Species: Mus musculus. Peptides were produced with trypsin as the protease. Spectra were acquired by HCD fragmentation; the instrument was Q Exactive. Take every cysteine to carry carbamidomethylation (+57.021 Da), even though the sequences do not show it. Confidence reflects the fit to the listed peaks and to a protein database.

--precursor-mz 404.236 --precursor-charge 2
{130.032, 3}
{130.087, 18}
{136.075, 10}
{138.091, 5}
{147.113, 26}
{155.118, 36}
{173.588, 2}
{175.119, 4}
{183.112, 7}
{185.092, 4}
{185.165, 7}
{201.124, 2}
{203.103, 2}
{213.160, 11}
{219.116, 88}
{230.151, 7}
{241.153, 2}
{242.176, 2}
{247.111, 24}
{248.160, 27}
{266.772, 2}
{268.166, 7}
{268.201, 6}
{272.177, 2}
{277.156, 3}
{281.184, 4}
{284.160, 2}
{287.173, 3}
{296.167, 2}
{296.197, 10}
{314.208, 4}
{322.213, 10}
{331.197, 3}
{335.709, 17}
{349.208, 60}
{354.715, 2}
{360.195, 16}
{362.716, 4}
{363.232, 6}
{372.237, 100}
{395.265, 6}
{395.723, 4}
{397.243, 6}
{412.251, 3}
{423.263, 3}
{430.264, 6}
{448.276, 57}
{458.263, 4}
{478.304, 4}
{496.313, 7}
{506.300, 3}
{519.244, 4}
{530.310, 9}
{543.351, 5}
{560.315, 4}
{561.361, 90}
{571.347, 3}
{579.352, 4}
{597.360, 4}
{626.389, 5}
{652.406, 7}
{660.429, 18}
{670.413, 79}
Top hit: M[Oxidation]VIVTTK (99%)
Modifications: oxidation on M1
Theoretical neutral mass: 806.4572 Da
Explained intensity: 70%
Bonds covered: 6 of 6
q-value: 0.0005
Protein: C-X-C motif chemokine 14 (Cxcl14, Q9WUQ5)
Residues: 55-61
Order not fixed by the main ion series: none
Identified fragments:
{130.032, 3} <unknown>
{130.087, 18} <y1-NH3>
{136.075, 10} <unknown>
{138.091, 5} <unknown>
{147.113, 26} <y1>
{155.118, 36} <unknown>
{173.588, 2} <unknown>
{175.119, 4} <unknown>
{183.112, 7} <b2-CH4SO>
{185.092, 4} <int. TT-H2O>
{185.165, 7} <int. VI-CO>
{201.124, 2} <int. VT>
{203.103, 2} <int. TT>
{213.160, 11} <int. VI>
{219.116, 88} <a2>
{230.151, 7} <y2-H2O>
{241.153, 2} <unknown>
{242.176, 2} <unknown>
{247.111, 24} <b2>
{248.160, 27} <y2>
{266.772, 2} <unknown>
{268.166, 7} <unknown>
{268.201, 6} <unknown>
{272.177, 2} <y5-H2O++>
{277.156, 3} <unknown>
{281.184, 4} <y5++>
{284.160, 2} <unknown>
{287.173, 3} <unknown>
{296.167, 2} <unknown>
{296.197, 10} <b3-CH4SO>
{314.208, 4} <int. IVT>
{322.213, 10} <unknown>
{331.197, 3} <y3-H2O>
{335.709, 17} <unknown>
{349.208, 60} <y3>
{354.715, 2} <unknown>
{360.195, 16} <b3>
{362.716, 4} <unknown>
{363.232, 6} <unknown>
{372.237, 100} <p-CH4SO++>
{395.265, 6} <b4-CH4SO>
{395.723, 4} <p-NH3++>
{397.243, 6} <unknown>
{412.251, 3} <unknown>
{423.263, 3} <unknown>
{430.264, 6} <y4-H2O>
{448.276, 57} <y4>
{458.263, 4} <unknown>
{478.304, 4} <unknown>
{496.313, 7} <b5-CH4SO>
{506.300, 3} <unknown>
{519.244, 4} <unknown>
{530.310, 9} <unknown>
{543.351, 5} <y5-H2O>
{560.315, 4} <b5>
{561.361, 90} <y5>
{571.347, 3} <unknown>
{579.352, 4} <unknown>
{597.360, 4} <b6-CH4SO>
{626.389, 5} <unknown>
{652.406, 7} <unknown>
{660.429, 18} <y6>
{670.413, 79} <unknown>